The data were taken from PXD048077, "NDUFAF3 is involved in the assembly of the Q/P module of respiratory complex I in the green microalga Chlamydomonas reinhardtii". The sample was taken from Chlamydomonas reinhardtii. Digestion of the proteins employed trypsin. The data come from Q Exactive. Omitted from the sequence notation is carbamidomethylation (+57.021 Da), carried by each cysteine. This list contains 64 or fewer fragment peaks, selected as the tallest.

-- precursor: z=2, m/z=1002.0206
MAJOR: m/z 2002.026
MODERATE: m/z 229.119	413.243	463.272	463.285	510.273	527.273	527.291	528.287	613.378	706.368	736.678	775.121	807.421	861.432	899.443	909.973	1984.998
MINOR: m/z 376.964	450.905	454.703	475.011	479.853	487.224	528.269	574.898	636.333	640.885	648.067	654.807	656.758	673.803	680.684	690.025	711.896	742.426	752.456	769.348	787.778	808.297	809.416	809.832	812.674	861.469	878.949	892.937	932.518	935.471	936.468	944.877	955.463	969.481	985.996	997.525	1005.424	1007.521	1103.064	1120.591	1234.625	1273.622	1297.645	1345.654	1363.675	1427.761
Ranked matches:
* LAVENLEDLAQTAGDKSTK | almost certain
Formula: C84H143N23O33; Calculated monoisotopic mass: 2002.0219 Da; Matched intensity: 20%
Ions assigned: 413.24 (b4) | 463.29 (y4) | 527.29 (b5) | 706.37 (y7) | 807.42 (y8) | 909.97 (y17++) | 935.47 (y9) | 936.47 (y18-H2O++) | 997.53 (b9) | 1234.63 (y12) | 1297.65 (b12) | 1345.65 (y13-H2O) | 1363.68 (y13)